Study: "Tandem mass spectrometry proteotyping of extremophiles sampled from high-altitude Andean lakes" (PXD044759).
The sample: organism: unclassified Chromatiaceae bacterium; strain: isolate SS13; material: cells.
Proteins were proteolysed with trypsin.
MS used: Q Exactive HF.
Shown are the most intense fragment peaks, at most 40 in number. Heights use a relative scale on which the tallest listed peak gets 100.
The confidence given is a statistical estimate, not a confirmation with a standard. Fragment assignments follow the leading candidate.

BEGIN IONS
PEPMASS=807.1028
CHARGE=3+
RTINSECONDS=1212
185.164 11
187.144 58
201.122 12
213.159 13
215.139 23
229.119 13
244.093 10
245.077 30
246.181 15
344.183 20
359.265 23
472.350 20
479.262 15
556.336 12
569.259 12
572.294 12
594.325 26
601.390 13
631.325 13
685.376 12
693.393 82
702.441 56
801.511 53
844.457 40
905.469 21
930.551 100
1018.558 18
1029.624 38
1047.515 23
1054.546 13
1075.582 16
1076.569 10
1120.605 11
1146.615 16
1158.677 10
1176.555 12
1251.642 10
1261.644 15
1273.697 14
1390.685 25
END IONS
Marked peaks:
246.181: y2
359.265: y3
472.350: y4
601.390: y5
702.441: y6
801.511: y7
930.551: y8
1029.624: y9
1273.697: y11
215.139: b2
344.183: b3
594.325: b5
693.393: b6
905.469: b8
1018.558: b9
1075.582: b10
1146.615: b11
1261.644: b12
631.325: b12++
1390.685: b13
187.144: a2
185.164: int LV-CO
201.122: int VT
213.159: int LV
229.119: int DI
244.093: int GAD
245.077: int DE
479.262: int EIHV
569.259: int PDIGAD
Peptide call: TIEIHVPDIGADEVEVTEILVK
Chance of being right: 99%
Mods: none
Formula: C108H179N25O37
Backbone bonds with an ion: 17 of 21
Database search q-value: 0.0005